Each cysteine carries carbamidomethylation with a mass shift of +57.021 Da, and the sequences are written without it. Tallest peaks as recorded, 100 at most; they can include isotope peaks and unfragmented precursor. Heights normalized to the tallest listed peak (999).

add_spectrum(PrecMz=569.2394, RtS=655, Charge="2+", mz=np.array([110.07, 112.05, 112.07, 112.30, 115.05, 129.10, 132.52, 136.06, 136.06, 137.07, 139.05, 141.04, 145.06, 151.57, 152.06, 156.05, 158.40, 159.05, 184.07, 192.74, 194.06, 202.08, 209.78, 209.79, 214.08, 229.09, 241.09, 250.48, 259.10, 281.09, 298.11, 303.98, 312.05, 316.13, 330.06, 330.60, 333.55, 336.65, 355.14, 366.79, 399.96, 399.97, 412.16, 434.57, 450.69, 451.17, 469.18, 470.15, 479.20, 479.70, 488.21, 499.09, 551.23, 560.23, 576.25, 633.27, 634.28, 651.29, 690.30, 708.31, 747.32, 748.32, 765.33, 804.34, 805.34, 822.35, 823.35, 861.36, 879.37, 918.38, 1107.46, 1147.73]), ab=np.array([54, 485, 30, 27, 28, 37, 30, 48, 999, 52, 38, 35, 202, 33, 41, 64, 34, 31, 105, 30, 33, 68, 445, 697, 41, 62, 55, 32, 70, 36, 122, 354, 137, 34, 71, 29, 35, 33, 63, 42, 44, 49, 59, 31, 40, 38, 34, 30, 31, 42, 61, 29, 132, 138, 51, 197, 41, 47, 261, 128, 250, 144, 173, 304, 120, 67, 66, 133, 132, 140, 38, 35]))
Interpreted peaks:
* 651.29 = y6
* 708.31 = y7
* 765.33 = y8
* 822.35 = y9
* 879.37 = y10
* 145.06 = b2
* 202.08 = b3
* 259.10 = b4
* 316.13 = b5
* 576.25 = y5-H2O
* 633.27 = y6-H2O
* 690.30 = y7-H2O
* 747.32 = y8-H2O
* 804.34 = y9-H2O
* 861.36 = y10-H2O
* 918.38 = y11-H2O
* 488.21 = y12-H2O²⁺
* 184.07 = b3-H2O
* 241.09 = b4-H2O
* 298.11 = b5-H2O
* 355.14 = b6-H2O
* 412.16 = b7-H2O
* 469.18 = b8-H2O
* 560.23 = precursor-H2O²⁺
* 229.09 = int. GGGG
* 634.28 = y6-H2O isotope
* 748.32 = y8-H2O isotope
* 805.34 = y9-H2O isotope
* 823.35 = y9 isotope
Candidate peptides:
1. SGGGGGGGGSW(diox)GGR (likely, 80%)

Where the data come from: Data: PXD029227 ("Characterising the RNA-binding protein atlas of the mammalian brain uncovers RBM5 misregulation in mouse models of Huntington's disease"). The sample was prepared from Mus musculus. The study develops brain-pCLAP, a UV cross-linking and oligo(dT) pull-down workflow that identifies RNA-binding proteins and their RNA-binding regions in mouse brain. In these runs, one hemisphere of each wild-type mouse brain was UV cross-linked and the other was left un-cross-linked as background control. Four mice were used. Sample conditions: material: brain hemisphere dissociated cells; genotype: wild type (R6/2 littermate); treatment: UV cross-linked (254 nm); extract: oligo(dT) pull-down of RNA-bound peptides; method: Q Exactive HF, C18 nanoLC, DDA. The protease here was trypsin. Fragmentation | HCD.